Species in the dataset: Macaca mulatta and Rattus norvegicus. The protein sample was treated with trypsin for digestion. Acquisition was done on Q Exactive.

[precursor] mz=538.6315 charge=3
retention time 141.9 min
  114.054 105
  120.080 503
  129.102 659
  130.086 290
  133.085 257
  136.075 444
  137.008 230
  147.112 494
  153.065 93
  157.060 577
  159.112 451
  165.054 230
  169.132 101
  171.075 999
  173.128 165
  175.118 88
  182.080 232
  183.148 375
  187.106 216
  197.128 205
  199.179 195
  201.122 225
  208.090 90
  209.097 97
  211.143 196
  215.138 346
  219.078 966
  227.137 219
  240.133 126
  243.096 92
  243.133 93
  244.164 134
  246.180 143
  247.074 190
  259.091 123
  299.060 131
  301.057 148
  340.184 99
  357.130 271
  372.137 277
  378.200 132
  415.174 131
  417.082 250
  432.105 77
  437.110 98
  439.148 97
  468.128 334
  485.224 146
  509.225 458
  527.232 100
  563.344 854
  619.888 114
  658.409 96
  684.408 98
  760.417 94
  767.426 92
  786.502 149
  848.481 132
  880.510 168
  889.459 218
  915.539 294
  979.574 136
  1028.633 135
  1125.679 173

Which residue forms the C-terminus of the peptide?
That is lysine (K).

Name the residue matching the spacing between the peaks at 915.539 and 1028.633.
Peak-to-peak difference 113.094; matches leucine or isoleucine (L/I), residue mass 113.084.

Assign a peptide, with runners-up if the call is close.
DMELPIEKEVALVK 99%

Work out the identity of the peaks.
129.10 -> y1-H2O | 130.09 -> y1-NH3 | 147.11 -> y1 | 219.08 -> a2 | 246.18 -> y2 | 247.07 -> b2 | 340.18 -> internal ELP | 563.34 -> y10 2+ | 619.89 -> y11 2+ | 658.41 -> y6 | 684.41 -> y12 2+ | 786.50 -> y7 | 915.54 -> y8 | 1028.63 -> y9 | 1125.68 -> y10